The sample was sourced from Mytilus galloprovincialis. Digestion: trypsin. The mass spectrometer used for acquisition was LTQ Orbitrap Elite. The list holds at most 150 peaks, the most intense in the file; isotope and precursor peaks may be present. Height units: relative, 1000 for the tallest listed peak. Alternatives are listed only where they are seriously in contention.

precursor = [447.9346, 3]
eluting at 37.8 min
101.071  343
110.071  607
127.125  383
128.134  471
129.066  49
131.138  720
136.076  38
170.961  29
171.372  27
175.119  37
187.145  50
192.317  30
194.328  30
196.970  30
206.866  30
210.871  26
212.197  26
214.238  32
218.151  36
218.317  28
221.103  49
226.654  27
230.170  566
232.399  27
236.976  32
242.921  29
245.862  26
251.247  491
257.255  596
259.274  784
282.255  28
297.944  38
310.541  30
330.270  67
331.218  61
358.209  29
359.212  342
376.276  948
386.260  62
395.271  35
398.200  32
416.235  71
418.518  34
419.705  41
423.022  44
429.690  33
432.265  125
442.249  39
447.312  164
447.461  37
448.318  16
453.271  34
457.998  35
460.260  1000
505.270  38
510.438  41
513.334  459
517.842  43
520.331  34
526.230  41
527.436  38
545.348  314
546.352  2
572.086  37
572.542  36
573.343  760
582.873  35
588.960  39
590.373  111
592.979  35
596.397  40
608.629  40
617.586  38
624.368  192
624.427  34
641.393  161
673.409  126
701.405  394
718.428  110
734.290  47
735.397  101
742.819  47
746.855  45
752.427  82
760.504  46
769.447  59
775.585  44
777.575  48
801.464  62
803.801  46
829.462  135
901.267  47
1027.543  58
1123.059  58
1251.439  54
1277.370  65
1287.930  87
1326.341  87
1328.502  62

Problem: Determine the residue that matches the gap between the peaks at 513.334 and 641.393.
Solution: The gap is 128.059, which matches glutamine (Q), residue mass 128.059.

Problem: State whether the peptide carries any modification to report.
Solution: Yes, it carries a TMT 6/10/11-plex tag on the N-terminus and a TMT 6/10/11-plex tag on K7.

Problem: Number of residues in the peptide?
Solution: 7 amino acid residues.

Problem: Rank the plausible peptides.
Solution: [TMT6plex]-ETLQQHK[TMT6plex]
Estimated confidence: very strong

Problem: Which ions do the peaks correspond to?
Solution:
- y1, 376.276
- y2, 513.334
- y3, 641.393
- y4, 769.447
- b1, 359.212
- b2, 460.260
- b3, 573.343
- b4, 701.405
- b5, 829.462
- y3-NH3, 624.368
- y4-NH3, 752.427
- b2-H2O, 442.249
- a1, 331.218
- a2, 432.265
- a3, 545.348
- a4, 673.409
- a5, 801.464
- Q immonium, 101.071
- H immonium, 110.071
- tag ion, 230.170
- reporter, 127.125
- reporter, 128.134
- reporter, 131.138
- a3+i, 546.352

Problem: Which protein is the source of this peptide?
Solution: Heat shock protein 90kDa beta (MGAL_10B072105, A0A8B6BR27), residues 458 to 464; it is shared, with other genes numbering 1.